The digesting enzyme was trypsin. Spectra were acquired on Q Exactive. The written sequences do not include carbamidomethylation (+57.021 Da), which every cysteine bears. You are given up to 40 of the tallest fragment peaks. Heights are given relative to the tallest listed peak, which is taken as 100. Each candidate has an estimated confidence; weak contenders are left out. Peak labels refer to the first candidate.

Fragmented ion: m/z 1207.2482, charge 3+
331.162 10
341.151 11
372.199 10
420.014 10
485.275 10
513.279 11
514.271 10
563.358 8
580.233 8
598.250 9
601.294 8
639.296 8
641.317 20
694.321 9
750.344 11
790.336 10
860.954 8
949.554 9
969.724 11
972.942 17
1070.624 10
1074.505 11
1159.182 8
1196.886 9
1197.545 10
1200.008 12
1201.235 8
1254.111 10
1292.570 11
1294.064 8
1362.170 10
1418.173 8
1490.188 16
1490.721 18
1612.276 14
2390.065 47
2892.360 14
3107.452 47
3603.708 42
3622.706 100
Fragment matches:
y9: 949.554
y26^2+: 1418.173
y27: 2892.360
y28^2+: 1490.188
y29: 3107.452
b24^2+: 1292.570
precursor-H2O^3+: 1201.235
internal DSK: 331.162
Shortlist: {"VDNALQSGNSQESVTEQDSKDSTYSLSSTLTLSK": 0.60, "something unlisted": 0.40}
Measured neutral mass: 3618.723 Da